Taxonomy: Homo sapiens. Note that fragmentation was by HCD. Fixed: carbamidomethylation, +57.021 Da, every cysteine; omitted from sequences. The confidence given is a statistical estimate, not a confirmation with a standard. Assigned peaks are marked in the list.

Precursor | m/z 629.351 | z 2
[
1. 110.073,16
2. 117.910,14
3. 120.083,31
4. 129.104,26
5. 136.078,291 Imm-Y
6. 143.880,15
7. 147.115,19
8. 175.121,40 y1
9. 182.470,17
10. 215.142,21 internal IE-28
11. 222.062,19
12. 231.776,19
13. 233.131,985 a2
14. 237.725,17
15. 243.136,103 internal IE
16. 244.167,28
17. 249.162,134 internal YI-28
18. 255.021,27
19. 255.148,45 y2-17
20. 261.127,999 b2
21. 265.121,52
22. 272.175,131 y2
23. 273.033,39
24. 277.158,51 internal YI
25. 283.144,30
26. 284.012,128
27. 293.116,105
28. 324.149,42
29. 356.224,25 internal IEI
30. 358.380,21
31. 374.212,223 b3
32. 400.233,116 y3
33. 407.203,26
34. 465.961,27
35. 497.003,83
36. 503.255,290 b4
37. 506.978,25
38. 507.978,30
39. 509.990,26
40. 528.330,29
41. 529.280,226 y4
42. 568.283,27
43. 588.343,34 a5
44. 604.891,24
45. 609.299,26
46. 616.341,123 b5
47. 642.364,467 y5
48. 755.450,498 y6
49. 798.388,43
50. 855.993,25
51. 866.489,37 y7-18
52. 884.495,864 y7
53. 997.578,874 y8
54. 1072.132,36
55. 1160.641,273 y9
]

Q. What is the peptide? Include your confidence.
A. PYIEIIEQPR - secure, 99%

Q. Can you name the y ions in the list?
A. y1, y2, y3, y4, y5, y6, y7, y8 and y9.

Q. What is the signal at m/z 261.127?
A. m/z 261.127 is b2: the first 2 residues (PY), charge 1+.

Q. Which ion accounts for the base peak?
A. The signal at m/z 261.127 corresponds to b2, namely the first 2 residues (PY), charge 1+.